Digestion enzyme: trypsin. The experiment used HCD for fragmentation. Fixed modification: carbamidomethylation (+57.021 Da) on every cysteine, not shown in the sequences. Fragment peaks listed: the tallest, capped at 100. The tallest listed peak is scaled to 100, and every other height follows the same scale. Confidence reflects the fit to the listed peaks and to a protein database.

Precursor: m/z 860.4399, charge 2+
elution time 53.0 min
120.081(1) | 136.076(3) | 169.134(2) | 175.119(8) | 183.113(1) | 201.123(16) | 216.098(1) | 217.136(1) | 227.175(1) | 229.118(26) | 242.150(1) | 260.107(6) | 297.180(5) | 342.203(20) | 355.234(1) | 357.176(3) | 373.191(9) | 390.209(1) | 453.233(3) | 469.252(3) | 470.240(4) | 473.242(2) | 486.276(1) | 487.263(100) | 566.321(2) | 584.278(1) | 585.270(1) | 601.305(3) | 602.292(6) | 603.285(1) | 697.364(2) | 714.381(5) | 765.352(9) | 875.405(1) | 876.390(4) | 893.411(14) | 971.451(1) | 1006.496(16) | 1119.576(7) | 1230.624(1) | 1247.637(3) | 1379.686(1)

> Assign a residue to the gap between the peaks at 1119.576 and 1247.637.
Observed difference: 128.061. Matching residue: glutamine (Q). Residue mass: 128.059.

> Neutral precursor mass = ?
By the relation M = (m/z − 1.00728) × 2, M is 1718.865 Da.

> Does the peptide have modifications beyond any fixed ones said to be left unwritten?
No, none to report.

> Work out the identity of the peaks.
175.119 [y1] | 390.209 [y3] | 487.263 [y4] | 602.292 [y5] | 765.352 [y6] | 893.411 [y7] | 1006.496 [y8] | 1119.576 [y9] | 1247.637 [y10] | 229.118 [b2] | 342.203 [b3] | 473.242 [b4] | 601.305 [b5] | 714.381 [b6] | 469.252 [y4-18] | 470.240 [y4-17] | 875.405 [y7-18] | 876.390 [y7-17] | 584.278 [b5-17] | 697.364 [b6-17] | 201.123 [a2] | 216.098 [int(SQ)] | 227.175 [int(LL)] | 242.150 [int(QL)] | 260.107 [int(MQ)] | 355.234 [int(QLL)] | 373.191 [int(LMQ)] | 486.276 [int(LLMQ)] | 136.076 [imm. Y]

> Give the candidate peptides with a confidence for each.
DLLMQLLQYDPSQR - very high, 99%

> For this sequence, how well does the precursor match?
Against the calculated m/z of 860.4404, the error is -0.5 ppm.

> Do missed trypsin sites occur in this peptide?
None present.